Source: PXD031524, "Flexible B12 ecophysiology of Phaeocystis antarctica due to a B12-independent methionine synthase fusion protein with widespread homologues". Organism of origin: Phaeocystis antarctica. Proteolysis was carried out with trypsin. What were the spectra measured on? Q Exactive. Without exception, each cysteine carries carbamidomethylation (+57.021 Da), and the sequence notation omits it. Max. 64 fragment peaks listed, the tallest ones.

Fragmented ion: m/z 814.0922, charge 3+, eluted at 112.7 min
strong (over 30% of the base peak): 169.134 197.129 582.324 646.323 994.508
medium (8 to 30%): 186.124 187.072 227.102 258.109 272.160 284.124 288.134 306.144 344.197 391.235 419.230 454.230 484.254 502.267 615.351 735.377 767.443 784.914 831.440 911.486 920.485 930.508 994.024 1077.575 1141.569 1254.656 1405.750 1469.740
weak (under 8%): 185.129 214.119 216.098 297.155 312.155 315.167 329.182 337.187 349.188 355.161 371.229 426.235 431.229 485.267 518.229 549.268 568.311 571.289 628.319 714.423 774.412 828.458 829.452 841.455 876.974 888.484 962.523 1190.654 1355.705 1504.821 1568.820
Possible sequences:
1) AGEPVFSAIVNTLFYGKPPSM[Oxidation]AK (prob. 99%)
Modifications: oxidation on M21
Calculated mass: 2439.2508 Da
Share of listed intensity explained: 91%
Cleavages seen: 16 of 22
Protein: Sugar phosphate transporter domain-containing protein (PANT1444_LOCUS5391, A0A7S0HHM2)
Residues: 138-160
Taxon: Phaeocystis antarctica
Stretches of unproven order: A1-E3, P19-K23
Interpreted peaks:
| m/z | ion |
|---|---|
| 646.32 | y6 |
| 169.13 | internal-PV-CO |
| 582.32 | y6-CH4SO |
| 197.13 | internal-PV |
| 994.51 | y9 |
| 1141.57 | y10 |
| 831.44 | y8 |
| 1077.58 | y10-CH4SO |
| 227.10 | internal-EP |
| 784.91 | y14^2+ |
| 344.20 | internal-PVF |
| 454.23 | b5 |
| 994.02 | y18^2+ |
| 502.27 | internal-PVFSA |
| 288.13 | internal-FSA-H2O |
| 615.35 | internal-PVFSAI |
| 930.51 | y9-CH4SO |
| 1469.74 | y13 |
| 1254.66 | y11 |
| 187.07 | internal-GE |
| 272.16 | internal-SAI |
| 258.11 | b3 |
| 767.44 | y8-CH4SO |
| 306.14 | internal-FSA |
| 920.49 | y17^2+ |
| 735.38 | y13^2+ |
| 284.12 | internal-GEP |
| 1405.75 | y13-CH4SO |
| 419.23 | internal-FSAI |
| 911.49 | y17-H2O^2+ |
| 186.12 | internal-GK |
| 876.97 | y16^2+ |
| 774.41 | y7 |
| 426.24 | a5 |
| 1568.82 | y14 |
| 1190.65 | y11-CH4SO |
| 549.27 | y5 |
| 1355.71 | y12 |
| 1504.82 | y14-CH4SO |
| 628.32 | y6-H2O |
| 431.23 | internal-PVFS |
| 349.19 | internal-YGK |
| 216.10 | internal-NT |
| 297.16 | internal-VNT-H2O |
| 355.16 | b4 |
| 841.46 | y15^2+ |
| 571.29 | y10^2+ |
| 315.17 | internal-VNT |
| 888.48 | y17-CH4SO^2+ |
| 371.23 | internal-SAIV |
| 214.12 | internal-VN |
| 185.13 | internal-AI |
| 329.18 | internal-NTL |